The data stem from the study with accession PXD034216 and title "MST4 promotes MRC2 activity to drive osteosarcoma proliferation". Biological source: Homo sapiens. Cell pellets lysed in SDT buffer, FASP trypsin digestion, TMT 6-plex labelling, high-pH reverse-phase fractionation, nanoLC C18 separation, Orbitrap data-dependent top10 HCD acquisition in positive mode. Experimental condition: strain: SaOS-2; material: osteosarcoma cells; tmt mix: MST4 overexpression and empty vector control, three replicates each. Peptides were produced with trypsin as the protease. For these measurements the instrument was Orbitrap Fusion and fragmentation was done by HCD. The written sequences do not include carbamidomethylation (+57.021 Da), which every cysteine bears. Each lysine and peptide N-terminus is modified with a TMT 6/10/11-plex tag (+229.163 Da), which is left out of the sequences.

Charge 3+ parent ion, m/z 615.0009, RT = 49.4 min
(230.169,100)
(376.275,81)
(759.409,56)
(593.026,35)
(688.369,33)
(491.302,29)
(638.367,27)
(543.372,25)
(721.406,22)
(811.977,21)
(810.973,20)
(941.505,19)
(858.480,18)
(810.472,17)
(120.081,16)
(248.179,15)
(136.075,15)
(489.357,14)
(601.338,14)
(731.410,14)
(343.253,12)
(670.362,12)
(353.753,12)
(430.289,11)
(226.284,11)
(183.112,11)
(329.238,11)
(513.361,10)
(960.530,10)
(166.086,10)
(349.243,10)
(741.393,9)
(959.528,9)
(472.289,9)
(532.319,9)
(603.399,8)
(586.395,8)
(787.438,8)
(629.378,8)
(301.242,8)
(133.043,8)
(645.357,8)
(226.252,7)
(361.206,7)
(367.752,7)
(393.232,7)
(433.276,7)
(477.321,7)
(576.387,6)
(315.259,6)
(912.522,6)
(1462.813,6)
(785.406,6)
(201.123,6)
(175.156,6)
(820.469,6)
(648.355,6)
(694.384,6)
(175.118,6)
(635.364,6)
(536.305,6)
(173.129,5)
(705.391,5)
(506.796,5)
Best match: LEESAVTVM[Oxidation]FDK - high
Modified residues: oxidation on M9
Chemical formula: C76[13C]8H137N15[15N]2O26S
Calculated monoisotopic mass: 1841.9850 Da
Mass error: -2.3 ppm
Bond coverage: 10 of 11
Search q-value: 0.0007
Protein: Methionine adenosyltransferase 2 subunit beta (MAT2B, Q9NZL9)
Protein's organism: Homo sapiens
Precursor neutral mass: 1841.981 Da
Stretches of unproven order: none
Annotated peaks:
ion	m/z
imm(F)	120.081
cleaved tag	230.169
a_1	315.259
b_1	343.253
y_1	376.275
y_2	491.302
b_3	601.338
y_3	638.367
b_4-H2O	670.362
b_4	688.369
y_4-CH4SO	721.406
a_5	731.410
b_5-H2O	741.393
b_5	759.409
y_4	785.406
y_5-CH4SO	820.469
b_6	858.480
b_7-H2O	941.505
b_7	959.528
b_7 isotope	960.530